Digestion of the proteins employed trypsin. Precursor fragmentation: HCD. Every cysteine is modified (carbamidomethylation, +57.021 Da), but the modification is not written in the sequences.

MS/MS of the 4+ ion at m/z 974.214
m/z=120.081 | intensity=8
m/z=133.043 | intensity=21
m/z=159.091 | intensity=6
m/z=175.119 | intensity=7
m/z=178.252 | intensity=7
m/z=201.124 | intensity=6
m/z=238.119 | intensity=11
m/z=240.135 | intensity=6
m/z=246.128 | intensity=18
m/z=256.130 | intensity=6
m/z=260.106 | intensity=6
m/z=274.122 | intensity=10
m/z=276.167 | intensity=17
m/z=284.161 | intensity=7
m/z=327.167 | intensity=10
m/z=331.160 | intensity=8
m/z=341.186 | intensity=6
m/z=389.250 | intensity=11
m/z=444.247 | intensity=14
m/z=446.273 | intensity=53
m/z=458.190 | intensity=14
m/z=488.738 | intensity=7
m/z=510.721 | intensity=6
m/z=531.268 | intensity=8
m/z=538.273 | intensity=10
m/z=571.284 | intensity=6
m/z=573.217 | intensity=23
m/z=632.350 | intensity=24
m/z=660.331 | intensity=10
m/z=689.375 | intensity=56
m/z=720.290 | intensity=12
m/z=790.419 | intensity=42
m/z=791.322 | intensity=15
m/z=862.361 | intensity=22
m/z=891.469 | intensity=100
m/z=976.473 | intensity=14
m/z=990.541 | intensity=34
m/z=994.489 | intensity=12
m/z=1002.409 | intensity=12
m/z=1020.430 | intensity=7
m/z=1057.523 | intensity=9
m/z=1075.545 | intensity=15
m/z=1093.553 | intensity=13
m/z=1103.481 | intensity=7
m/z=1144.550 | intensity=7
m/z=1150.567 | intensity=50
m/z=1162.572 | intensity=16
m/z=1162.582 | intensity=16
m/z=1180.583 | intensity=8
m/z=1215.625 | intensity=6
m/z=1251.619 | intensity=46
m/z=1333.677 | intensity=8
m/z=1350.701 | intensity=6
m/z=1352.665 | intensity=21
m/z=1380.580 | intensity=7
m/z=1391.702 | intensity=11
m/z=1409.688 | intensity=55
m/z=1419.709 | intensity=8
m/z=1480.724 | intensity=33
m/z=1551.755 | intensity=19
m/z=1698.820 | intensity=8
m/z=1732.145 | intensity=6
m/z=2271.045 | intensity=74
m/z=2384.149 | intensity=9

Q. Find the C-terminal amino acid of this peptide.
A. R = arginine.

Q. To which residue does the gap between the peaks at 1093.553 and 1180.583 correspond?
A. Between the peaks lies a gap of 87.030, matching serine (S), for which the residue mass is 87.032.

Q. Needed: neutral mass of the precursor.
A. 3892.827 Da, from (m/z − 1.00728) × 4.

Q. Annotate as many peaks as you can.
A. y1 at 175.119, y2 at 276.167, y3 at 389.250, y4 at 446.273, y5 at 632.350, y6 at 689.375, y7 at 790.419, y8 at 891.469, y9 at 990.541, y10 at 1150.567, y12 at 1352.665, y13 at 1409.688, y14 at 1480.724, y15 at 1551.755, y16 at 1698.820, y22 at 2271.045, y23 at 2384.149, b2 at 201.124, b5 at 444.247, b6 at 531.268, b10 at 994.489, b11 at 1093.553, b12 at 1180.583, b13 at 1251.619, b14 at 1350.701, b3-H2O at 284.161, b7-H2O at 660.331, b10-H2O at 976.473, b11-H2O at 1075.545, b12-H2O at 1162.572, b14-NH3 at 1333.677, internal PSA-H2O at 238.119, internal CL-CO at 246.128, internal PSA at 256.130, internal VC at 260.106, internal CL at 274.122, internal STAA at 331.160, internal PSASD at 458.190, internal PSASDD at 573.217, immonium F at 120.081, immonium C(cam) at 133.043, immonium W at 159.091

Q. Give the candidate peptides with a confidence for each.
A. LSTAASFSQTVSAVCLPSASDDFAAGTTCVTTGWGLTR [0.99]

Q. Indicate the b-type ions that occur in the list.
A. b2, b5, b6, b10, b11, b12, b13 and b14.